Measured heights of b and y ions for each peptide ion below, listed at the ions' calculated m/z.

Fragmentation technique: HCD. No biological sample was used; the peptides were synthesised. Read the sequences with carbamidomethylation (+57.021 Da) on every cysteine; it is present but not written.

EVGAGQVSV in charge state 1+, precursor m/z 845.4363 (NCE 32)
118.0863,1.8 = y1+
205.1183,25.5 = y2+
229.1183,23.6 = b2+
286.1397,41.8 = b3+
304.1867,25.5 = y3+
357.1768,40.0 = b4+
414.1983,23.6 = b5+
432.2453,7.3 = y4+
489.2667,5.5 = y5+
542.2569,100.0 = b6+
617.3253,14.6 = y7+
641.3253,41.8 = b7+
728.3574,5.5 = b8+

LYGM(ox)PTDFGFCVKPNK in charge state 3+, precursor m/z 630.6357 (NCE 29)
147.1128,8.0 = y1+
261.1557,4.0 = y2+
277.1547,15.0 = b2+
334.1761,35.0 = b3+
358.2085,34.0 = y3+
373.2049,3.0 = y6++
446.7391,3.0 = y7++
475.2498,4.0 = y8++
481.2115,13.0 = b4+
486.3035,13.0 = y4+
548.7841,10.0 = y9++
585.3719,6.0 = y5+
606.2975,6.0 = y10++
656.8214,6.0 = y11++
705.3477,100.0 = y12++
745.4025,13.0 = y6+
778.8654,5.0 = y13++
794.3389,2.0 = b7+
807.3762,23.0 = y14++
888.9078,8.0 = y15++
892.4709,5.0 = y7+
941.4073,1.0 = b8+
949.4924,12.0 = y8+
998.4288,2.0 = b9+
1096.5608,10.0 = y9+
1211.5878,7.0 = y10+
1312.6354,4.0 = y11+
1409.6882,8.0 = y12+

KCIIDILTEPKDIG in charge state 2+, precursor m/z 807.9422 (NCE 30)
189.1234,2.0 = y2+
289.1329,20.0 = b2+
402.2169,20.0 = b3+
432.2453,9.0 = y4+
479.2755,2.0 = b8++
515.3010,20.0 = b4+
529.2980,100.0 = y5+
630.3279,26.0 = b5+
656.3707,3.0 = b11++
658.3406,10.0 = y6+
713.8842,88.0 = b12++
743.4120,31.0 = b6+
759.3883,14.0 = y7+
770.4262,26.0 = b13++
856.4961,21.0 = b7+
872.4724,18.0 = y8+
957.5438,12.0 = b8+
985.5565,11.0 = y9+
1086.5863,38.0 = b9+
1100.5834,16.0 = y10+
1213.6675,10.0 = y11+
1326.7515,10.0 = y12+
1486.7821,4.0 = y13+

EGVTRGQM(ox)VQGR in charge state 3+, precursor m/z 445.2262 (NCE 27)
175.1190,7.0 = y1+
180.6031,2.0 = y3++
187.0713,8.0 = b2+
230.1373,3.0 = y4++
232.1404,28.0 = y2+
303.6550,7.0 = y5++
360.1990,87.0 = y3+
396.1951,3.0 = y7++
459.2674,65.0 = y4+
474.2456,46.0 = y8++
524.7695,100.0 = y9++
574.3036,25.0 = y10++
602.8144,25.0 = y11++
606.3028,27.0 = y5+
791.3829,3.0 = y7+

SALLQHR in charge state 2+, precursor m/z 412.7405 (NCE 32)
159.0764,36.0 = b2+
175.1190,54.0 = y1+
272.1605,22.0 = b3+
277.1639,16.0 = y4++
312.1779,26.0 = y2+
333.7059,22.0 = y5++
369.2245,9.0 = y6++
385.2445,2.0 = b4+
440.2365,63.0 = y3+
553.3205,100.0 = y4+
666.4045,60.0 = y5+
737.4417,5.0 = y6+

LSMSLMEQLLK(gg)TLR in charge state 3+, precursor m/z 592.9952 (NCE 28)
175.1190,20.0 = y1+
201.1234,88.0 = b2+
288.2030,12.0 = y2+
332.1638,12.0 = b3+
372.7400,14.0 = y5++
389.2507,54.0 = y3+
419.1959,16.0 = b4+
429.2820,9.0 = y6++
493.3113,8.0 = y7++
557.8326,13.0 = y8++
623.3528,53.0 = y9++
631.3886,77.0 = y4+
679.8948,43.0 = y10++
723.4109,82.0 = y11++
744.4727,67.0 = y5+
788.9311,100.0 = y12++
832.4471,85.0 = y13++
857.5567,52.0 = y6+
985.6153,42.0 = y7+
1114.6578,36.0 = y8+
1245.6984,26.0 = y9+

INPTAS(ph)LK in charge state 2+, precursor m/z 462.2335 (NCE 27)
147.1128,16.0 = y1+
228.1343,63.0 = b2+
260.1969,6.0 = y2+
348.6700,51.0 = y6++
405.6915,5.0 = y7++
498.2323,3.0 = y4+
599.2800,4.0 = y5+
696.3328,100.0 = y6+
810.3757,11.0 = y7+

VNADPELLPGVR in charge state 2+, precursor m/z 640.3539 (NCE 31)
175.1190,3.0 = y1+
214.1186,33.0 = b2+
285.1557,9.0 = b3+
331.2088,1.0 = y3+
400.1827,10.0 = b4+
428.2616,25.0 = y4+
440.7662,19.0 = y8++
541.3456,11.0 = y5+
654.4297,12.0 = y6+
739.3621,1.0 = b7+
783.4723,6.0 = y7+
852.4462,2.0 = b8+
880.5251,100.0 = y8+
995.5520,13.0 = y9+
1066.5891,15.0 = y10+
1180.6321,2.0 = y11+

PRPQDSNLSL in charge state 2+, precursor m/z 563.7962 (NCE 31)
132.1019,16.0 = y1+
219.1339,39.0 = y2+
254.1611,17.0 = b2+
297.6534,3.0 = b5++
341.1694,4.0 = b6++
398.1908,38.0 = b7++
454.7329,21.0 = b8++
479.2725,5.0 = b4+
498.2489,9.0 = b9++
594.2994,14.0 = b5+
681.3315,11.0 = b6+
795.3744,100.0 = b7+
908.4584,40.0 = b8+
995.4905,7.0 = b9+
1029.5323,3.0 = y9+

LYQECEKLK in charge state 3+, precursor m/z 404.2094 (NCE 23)
147.1128,4.0 = y1+
277.1547,9.0 = b2+
339.1862,3.0 = y5++
388.2918,3.0 = y3+
403.7075,7.0 = y6++
405.2133,2.0 = b3+
467.7368,48.0 = y7++
517.3344,2.0 = y4+
532.7577,1.0 = b8++
549.2684,100.0 = y8++
677.3651,5.0 = y5+
806.4077,10.0 = y6+
823.3291,1.0 = b6+
934.4662,1.0 = y7+

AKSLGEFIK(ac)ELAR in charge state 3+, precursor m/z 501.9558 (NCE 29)
175.1190,10.0 = y1+
200.1394,5.0 = b2+
246.1561,19.0 = y2+
329.6978,26.0 = y5++
359.2401,31.0 = y3+
386.2398,18.0 = y6++
423.7396,3.0 = b8++
459.7740,8.0 = y7++
488.2827,89.0 = y4+
586.3195,16.0 = b6+
658.3882,100.0 = y5+
716.9116,1.0 = y12++
733.3879,46.0 = b7+
771.4723,15.0 = y6+
846.4720,17.0 = b8+
918.5407,3.0 = y7+
1104.6047,2.0 = y9+
1145.6201,2.0 = b10+

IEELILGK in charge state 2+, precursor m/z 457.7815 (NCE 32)
147.1128,13.0 = y1+
204.1343,58.0 = y2+
243.1339,92.0 = b2+
317.2183,100.0 = y3+
372.1765,49.0 = b3+
430.3024,33.0 = y4+
485.2606,31.0 = b4+
543.3865,27.0 = y5+
598.3447,6.0 = b5+
672.4291,89.0 = y6+
801.4716,92.0 = y7+